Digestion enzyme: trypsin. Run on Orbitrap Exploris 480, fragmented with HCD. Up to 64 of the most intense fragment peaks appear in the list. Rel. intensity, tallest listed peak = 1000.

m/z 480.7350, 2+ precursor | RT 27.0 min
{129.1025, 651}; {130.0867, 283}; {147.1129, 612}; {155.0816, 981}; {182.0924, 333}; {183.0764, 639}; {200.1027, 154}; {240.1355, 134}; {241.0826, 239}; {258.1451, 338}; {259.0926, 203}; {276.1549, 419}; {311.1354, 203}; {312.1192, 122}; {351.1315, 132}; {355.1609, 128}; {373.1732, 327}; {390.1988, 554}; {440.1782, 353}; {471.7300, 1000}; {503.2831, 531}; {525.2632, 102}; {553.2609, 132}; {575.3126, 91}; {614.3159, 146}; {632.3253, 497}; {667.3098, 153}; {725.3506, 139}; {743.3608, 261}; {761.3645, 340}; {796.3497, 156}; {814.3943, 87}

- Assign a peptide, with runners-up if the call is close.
  QAEELNEK
Match probability: 99%

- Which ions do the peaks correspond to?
  m/z 129.1025: y1-H2O
m/z 130.0867: y1-NH3
m/z 147.1129: y1
m/z 182.0924: b2-H2O
m/z 183.0764: b2-NH3
m/z 200.1027: b2
m/z 241.0826: int EE-H2O
m/z 258.1451: y2-H2O
m/z 259.0926: int EE
m/z 276.1549: y2
m/z 311.1354: b3-H2O
m/z 312.1192: b3-NH3
m/z 373.1732: y3-NH3
m/z 390.1988: y3
m/z 440.1782: b4-H2O
m/z 471.7300: prec-H2O(2+)
m/z 503.2831: y4
m/z 553.2609: b5-H2O
m/z 614.3159: y5-H2O
m/z 632.3253: y5
m/z 667.3098: b6-H2O
m/z 743.3608: y6-H2O
m/z 761.3645: y6
m/z 796.3497: b7-H2O
m/z 814.3943: y7-H2O

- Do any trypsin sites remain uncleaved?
  There are none.